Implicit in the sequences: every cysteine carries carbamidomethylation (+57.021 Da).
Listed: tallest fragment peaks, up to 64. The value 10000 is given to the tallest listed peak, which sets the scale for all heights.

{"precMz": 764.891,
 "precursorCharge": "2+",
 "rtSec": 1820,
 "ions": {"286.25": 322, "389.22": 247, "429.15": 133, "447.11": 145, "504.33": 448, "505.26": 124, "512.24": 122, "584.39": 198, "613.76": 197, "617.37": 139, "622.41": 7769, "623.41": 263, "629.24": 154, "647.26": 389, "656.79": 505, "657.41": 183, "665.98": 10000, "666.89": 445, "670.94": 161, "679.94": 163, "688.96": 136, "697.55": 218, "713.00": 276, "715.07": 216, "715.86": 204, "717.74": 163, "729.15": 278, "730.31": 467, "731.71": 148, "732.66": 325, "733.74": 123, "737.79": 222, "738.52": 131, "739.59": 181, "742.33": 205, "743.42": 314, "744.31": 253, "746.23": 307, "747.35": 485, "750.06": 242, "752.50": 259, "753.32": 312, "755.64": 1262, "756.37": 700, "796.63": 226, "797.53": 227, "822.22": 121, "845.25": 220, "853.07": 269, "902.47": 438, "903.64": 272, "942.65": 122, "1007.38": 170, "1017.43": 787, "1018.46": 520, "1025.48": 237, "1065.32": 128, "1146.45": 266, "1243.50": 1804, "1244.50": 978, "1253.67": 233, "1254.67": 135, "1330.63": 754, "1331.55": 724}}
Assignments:
- 389.22: y3
- 504.33: y4
- 617.37: y5
- 730.31: y6
- 902.47: y8
- 1017.43: y9
- 1146.45: y10
- 1243.50: y11
- 622.41: y11 2+
- 1330.63: y12
- 665.98: y12 2+
- 286.25: b3
- 1025.48: b10
- 1253.67: b12
- 755.64: p-H2O 2+
- 505.26: y4 M+1
- 903.64: y8 M+1
- 1018.46: y9 M+1
- 1244.50: y11 M+1
- 1254.67: b12 M+1
- 1331.55: y12 M+1
Best hit: VVSPEN[Deamidated]GDLLDIEK (prob. 98%)
PTMs: deamidation on N6 | Explained intensity: 73% | Neutral mass: 1527.767 Da

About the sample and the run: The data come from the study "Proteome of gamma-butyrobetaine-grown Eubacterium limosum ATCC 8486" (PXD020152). Organism of origin: Eubacterium limosum. Conditions of this sample: strain: ATCC 8486; genome: CP019962.1; material: cells; treatment: gamma-butyrobetaine as growth substrate; dose: 50 mM; medium: defined anaerobic low salt medium. Protease: trypsin. Which instrument? Orbitrap Fusion. The fragment scans are low resolution (about ±0.5 m/z).